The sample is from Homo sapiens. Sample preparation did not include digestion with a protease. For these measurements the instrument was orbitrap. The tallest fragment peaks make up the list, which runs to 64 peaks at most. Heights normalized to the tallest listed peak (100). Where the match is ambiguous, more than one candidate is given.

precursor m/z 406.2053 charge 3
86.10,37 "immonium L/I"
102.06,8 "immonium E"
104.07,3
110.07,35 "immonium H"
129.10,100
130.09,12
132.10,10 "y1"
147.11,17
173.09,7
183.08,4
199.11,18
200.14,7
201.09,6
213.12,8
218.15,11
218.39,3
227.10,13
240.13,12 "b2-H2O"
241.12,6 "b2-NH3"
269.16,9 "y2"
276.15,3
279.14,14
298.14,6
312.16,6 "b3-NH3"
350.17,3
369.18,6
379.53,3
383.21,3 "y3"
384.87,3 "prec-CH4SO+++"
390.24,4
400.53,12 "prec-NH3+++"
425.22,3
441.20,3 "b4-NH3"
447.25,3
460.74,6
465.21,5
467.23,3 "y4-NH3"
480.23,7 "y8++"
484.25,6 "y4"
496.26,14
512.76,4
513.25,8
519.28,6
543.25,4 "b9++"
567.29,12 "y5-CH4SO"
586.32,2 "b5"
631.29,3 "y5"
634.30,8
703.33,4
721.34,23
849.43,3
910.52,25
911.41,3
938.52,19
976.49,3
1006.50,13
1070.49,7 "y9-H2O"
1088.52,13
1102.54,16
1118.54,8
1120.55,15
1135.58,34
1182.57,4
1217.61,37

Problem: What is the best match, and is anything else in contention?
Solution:
1) KEAEKM[Oxidation]TNHI - near certain, 99%
Probable second peptide in the scan: PEAAKSDETAAK (3+), giving y1 147.11, y2 218.15, b2 227.10, b3 298.14, b4 369.18, y4 390.24, y5 519.28, y6 634.30, y7 721.34, y8 849.43, y11 1120.55